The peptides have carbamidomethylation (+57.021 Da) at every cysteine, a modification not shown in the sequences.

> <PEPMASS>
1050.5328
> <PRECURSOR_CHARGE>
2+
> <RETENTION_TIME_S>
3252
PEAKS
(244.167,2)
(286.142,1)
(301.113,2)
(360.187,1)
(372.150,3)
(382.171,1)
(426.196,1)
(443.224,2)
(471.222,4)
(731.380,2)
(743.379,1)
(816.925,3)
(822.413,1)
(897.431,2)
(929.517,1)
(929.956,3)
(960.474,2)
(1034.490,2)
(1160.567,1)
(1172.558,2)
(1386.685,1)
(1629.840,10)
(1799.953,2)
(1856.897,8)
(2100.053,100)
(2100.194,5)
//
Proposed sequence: GQDAVPETVHHVICVVDPK
Reliability: 90%
PTMs: only the fixed ones
Chemical formula: C91H146N26O29S
Backbone bonds with an ion: 7 of 18
Peaks accounted for:
  244.167 y_2
  286.142 internal-DAV
  301.113 b_3
  372.150 b_4
  443.224 a_5
  471.222 b_5
  897.431 b_9
  929.517 y_8
  1034.490 b_10
  1629.840 y_14
  1799.953 y_16
  1856.897 b_17
  2100.053 precursor

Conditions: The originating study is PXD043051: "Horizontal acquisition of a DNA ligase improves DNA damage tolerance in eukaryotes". The sample was taken from Adineta vaga. The sample: material: whole animal soluble protein extract. Proteins were cut into peptides with trypsin. Instrument of acquisition: timsTOF Pro.